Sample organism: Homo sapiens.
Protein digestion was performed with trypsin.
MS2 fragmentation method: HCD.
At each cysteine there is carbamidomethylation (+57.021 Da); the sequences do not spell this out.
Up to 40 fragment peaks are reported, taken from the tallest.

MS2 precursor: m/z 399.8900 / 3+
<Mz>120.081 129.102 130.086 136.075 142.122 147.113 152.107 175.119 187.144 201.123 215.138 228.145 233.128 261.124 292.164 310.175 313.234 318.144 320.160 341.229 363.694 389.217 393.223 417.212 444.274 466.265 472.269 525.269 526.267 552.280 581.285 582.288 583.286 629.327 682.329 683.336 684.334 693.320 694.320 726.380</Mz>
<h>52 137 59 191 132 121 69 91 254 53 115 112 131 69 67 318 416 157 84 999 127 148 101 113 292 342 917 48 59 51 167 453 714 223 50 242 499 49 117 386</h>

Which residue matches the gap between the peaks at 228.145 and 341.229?
The two peaks differ by 113.084; this matches leucine or isoleucine (L/I), residue mass 113.084.

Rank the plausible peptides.
RAIMPYGVYK [probable]

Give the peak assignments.
341.229 b(3), 472.269 b(4), 313.234 a(3), 726.380 y(6), 466.265 y(4), 310.175 y(2), 444.274 a(4), 629.327 y(5), 136.075 imm Y, 318.144 int PYG, 129.102 y(1)-H2O, 233.128 int PY-CO, 363.694 y(6)++, 147.113 y(1), 417.212 int PYGV, 228.145 b(2), 320.160 int YGV, 261.124 int PY, 292.164 y(2)-H2O, 130.086 y(1)-NH3, 526.267 b(9)++

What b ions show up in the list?
b2, b3, b4 and b9.

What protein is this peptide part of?
Arginyl-tRNA--protein transferase 1 (ATE1, O95260), residues 477 to 486.

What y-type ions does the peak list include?
y1, y2, y4, y5 and y6.

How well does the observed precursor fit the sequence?
Calculation gives m/z 399.8865, hence an error of +8.8 ppm.